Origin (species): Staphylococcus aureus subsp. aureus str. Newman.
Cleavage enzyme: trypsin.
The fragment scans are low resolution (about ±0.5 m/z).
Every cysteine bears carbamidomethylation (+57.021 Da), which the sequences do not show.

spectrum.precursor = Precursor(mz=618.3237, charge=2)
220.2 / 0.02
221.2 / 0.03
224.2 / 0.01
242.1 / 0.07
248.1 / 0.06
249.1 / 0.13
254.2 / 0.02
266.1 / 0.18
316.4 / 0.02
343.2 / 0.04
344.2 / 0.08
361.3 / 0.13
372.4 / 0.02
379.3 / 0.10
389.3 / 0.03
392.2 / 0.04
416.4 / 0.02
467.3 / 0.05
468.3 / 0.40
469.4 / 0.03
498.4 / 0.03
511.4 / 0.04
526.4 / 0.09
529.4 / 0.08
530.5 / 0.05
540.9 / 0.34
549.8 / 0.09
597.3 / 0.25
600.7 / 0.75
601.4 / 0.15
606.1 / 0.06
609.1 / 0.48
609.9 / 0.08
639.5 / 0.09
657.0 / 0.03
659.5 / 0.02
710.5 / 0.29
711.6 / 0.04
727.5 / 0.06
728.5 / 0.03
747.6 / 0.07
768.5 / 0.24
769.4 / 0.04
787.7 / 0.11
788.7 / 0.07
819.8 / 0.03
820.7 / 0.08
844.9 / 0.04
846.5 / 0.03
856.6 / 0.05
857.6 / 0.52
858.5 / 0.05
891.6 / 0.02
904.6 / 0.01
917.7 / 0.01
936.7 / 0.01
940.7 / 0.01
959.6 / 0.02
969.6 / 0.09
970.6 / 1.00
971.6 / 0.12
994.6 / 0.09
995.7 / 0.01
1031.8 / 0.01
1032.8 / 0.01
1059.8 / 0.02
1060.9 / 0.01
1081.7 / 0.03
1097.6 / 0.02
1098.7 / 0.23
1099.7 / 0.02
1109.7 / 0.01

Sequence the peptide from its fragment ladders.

Precursor record: m/z 618.3237 | charge 2+ | neutral mass 1234.633 Da.

Starting from water plus a proton (19.018), the y series reads from the C-terminus:
y? 242.1: +223.1 = an open gap
y? 468.3: +226.2 = a gap that may be E + P, or L/I + L/I (this step gives no order)
y? 597.3: +129.0 = E
y? 710.5: +113.2 = L/I
y? 857.6: +147.1 = F
y? 970.6: +113.0 = L/I
y? 1098.7: +128.1 = K/Q
Between the last y ion and the whole peptide (MH+): 136.9 = H

Series: b; read from: N-terminus; start: a proton (1.007):
b2 266.1: +265.1 = a gap that may be H + K/Q (this step gives no order)
b3 379.3: +113.2 = L/I
b4 526.4: +147.1 = F
b5 639.5: +113.1 = L/I
b6 768.5: +129.0 = E
b8 994.6: +226.1 = a gap that may be E + P, or L/I + L/I (this step gives no order)
Subtracting water and the last b ion from MH+: 223.0 = an open gap

Sequence with mass gaps: H(K/Q)LFLE{226.1}{223.1}. L is written for L/I.

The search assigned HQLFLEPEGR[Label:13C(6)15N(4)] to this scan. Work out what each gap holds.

- PE: calculated 226.095, observed 226.1
- GR[Label:13C(6)15N(4)]: calculated 223.131, observed 223.1
Peptide mass: 1234.633 Da (calculated).

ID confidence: near certain
Peaks accounted for:
242.1,y2
248.1,b2-H2O
249.1,b2-NH3
266.1,b2
361.3,b3-H2O
379.3,b3
468.3,y4
469.4,y4 isotope
498.4,a4
526.4,b4
540.9,y9-H2O++
549.8,y9++
597.3,y5
609.1,p-H2O++
639.5,b5
710.5,y6
711.6,y6 isotope
768.5,b6
769.4,b6 isotope
857.6,y7
858.5,y7 isotope
970.6,y8
971.6,y8 isotope
994.6,b8
995.7,b8 isotope
1081.7,y9-NH3
1098.7,y9
1099.7,y9 isotope